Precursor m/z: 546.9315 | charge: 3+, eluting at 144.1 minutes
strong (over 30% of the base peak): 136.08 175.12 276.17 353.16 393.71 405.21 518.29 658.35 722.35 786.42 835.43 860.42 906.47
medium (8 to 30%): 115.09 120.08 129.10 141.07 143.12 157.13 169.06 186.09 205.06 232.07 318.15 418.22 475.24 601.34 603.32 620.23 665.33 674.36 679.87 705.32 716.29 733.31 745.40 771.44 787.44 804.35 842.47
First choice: ANETM[+15.9949]GIALGM[+15.9949]IETR
Match probability: 0.99
PTMs: oxidation on M5 and oxidation on M11
Calculated mass: 1637.7753 Da
Intensity explained: 59%
Backbone bonds with an ion: 10 of 14
Measured neutral mass: 1637.773 Da
Order taken from the database: A1-N2, E3-G6
Labelled peaks: b2-NH3 = 169.06; y1 = 175.12; b2 = 186.09; int(M[+15.9949]G) = 205.06; y2 = 276.17; int(M[+15.9949]GI) = 318.15; y6-NH3(2+) = 353.16; y3 = 405.21; y7(2+) = 418.22; y4 = 518.29; b6 = 620.23; y6-CH4SO = 658.35; y5 = 665.33; y6-NH3 = 705.32; b7-NH3 = 716.29; y6 = 722.35; b7 = 733.31; y7-CH4SO = 771.44; b8 = 804.35; y7 = 835.43; y8-CH4SO = 842.47; y8 = 906.47

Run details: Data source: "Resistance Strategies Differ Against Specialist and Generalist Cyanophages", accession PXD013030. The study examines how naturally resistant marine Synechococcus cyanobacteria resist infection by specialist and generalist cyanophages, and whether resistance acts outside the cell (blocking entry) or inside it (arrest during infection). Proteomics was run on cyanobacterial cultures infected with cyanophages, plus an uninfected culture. Conditions of this sample: organism: Synechococcus; treatment: cyanophage infection. The proteins underwent trypsin digestion. Instrument used: Q Exactive. Fragmentation used: HCD.